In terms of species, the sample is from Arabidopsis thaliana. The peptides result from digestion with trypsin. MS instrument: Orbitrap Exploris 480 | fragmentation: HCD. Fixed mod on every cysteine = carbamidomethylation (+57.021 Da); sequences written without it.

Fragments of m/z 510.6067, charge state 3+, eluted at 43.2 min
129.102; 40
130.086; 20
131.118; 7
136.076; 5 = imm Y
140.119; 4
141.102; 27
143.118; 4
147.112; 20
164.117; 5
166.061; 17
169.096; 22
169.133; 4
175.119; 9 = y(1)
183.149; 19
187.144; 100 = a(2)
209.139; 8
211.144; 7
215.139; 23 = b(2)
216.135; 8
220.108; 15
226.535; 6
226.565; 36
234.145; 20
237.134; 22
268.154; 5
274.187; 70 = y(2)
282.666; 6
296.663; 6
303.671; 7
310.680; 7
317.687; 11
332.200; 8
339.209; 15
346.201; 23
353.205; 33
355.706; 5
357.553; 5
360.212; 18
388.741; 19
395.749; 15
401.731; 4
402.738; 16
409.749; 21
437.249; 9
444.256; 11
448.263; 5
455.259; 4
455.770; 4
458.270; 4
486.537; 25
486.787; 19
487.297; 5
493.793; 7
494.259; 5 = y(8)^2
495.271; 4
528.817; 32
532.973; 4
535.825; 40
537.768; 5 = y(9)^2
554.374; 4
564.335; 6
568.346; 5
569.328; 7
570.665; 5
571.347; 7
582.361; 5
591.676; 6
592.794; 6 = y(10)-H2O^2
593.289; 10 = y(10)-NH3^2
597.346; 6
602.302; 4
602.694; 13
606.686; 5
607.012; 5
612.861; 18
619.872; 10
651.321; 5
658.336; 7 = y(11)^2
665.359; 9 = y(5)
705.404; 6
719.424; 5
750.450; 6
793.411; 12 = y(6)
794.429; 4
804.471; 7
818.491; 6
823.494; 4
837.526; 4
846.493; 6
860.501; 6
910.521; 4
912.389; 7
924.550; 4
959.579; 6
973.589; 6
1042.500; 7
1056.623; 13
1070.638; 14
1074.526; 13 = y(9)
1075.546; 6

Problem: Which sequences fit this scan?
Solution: TLLQSGHQYLDVR
Certainty: confident

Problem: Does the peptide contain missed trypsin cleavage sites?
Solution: None were missed.

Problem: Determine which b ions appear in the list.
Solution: b2.